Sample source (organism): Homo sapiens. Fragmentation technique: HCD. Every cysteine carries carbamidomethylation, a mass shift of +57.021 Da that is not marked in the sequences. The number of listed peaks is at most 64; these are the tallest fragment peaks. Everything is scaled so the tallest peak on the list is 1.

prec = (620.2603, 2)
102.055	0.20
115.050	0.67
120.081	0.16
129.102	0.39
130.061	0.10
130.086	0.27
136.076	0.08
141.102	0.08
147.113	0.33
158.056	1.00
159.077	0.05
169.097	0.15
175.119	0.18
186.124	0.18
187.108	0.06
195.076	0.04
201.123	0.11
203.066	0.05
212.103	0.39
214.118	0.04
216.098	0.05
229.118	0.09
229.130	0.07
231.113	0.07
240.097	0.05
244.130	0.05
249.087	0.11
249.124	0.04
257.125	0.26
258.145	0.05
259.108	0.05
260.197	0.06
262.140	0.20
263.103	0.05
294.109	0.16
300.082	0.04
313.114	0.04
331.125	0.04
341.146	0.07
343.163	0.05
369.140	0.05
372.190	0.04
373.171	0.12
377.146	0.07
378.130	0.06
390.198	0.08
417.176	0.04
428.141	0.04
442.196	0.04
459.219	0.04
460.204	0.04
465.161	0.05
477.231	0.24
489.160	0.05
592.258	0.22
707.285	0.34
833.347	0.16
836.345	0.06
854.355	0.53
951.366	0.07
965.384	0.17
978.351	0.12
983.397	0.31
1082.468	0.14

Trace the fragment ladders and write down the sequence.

The 2+ precursor at m/z 620.2603 corresponds to a neutral mass of 1238.506 Da.

In the y series, reading runs from the C-terminus and begins at water plus a proton (19.018):
y1 147.113: +128.095 = K
y2 262.140: +115.027 = D
y3 390.198: +128.058 = Q
y4 477.231: +87.033 = S
y5 592.258: +115.027 = D
y6 707.285: +115.027 = D
y7 854.355: +147.070 = F
y8 983.397: +129.042 = E
y9 1082.468: +99.071 = V
From the final y ion to the full peptide (MH+): 157.05 = N with the terminal +43.01

In the b series, reading runs from the N-terminus and begins at a proton (1.007):
b1 158.056: +157.049 = N with the terminal +43.01
b2 257.125: +99.069 = V

Peptide matched to the spectrum: [+43.0058]-NVEFDDSQDK, computed mass 1238.505 Da.

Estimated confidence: almost certain
Matched peaks: 158.056 b_1 | 854.355 y_7 | 129.102 y_1-H2O | 707.285 y_6 | 147.113 y_1 | 983.397 y_8 | 130.086 y_1-NH3 | 257.125 b_2 | 477.231 y_4 | 592.258 y_5 | 102.055 Imm-E | 262.140 y_2 | 965.384 y_8-H2O | 120.081 Imm-F | 1082.468 y_9 | 373.171 y_3-NH3 | 201.123 VE-CO internal | 130.061 a_1 | 229.118 VE internal | 390.198 y_3 | 229.130 a_2 | 378.130 FDD internal | 836.345 y_7-H2O | 263.103 FD internal | 240.097 b_2-NH3 | 369.140 b_3-NH3 | 203.066 DS internal | 216.098 SQ internal | 244.130 y_2-H2O | 465.161 FDDS internal | 459.219 y_4-H2O | 331.125 DSQ internal | 372.190 y_3-H2O | 313.114 DSQ-H2O internal | 460.204 y_4-NH3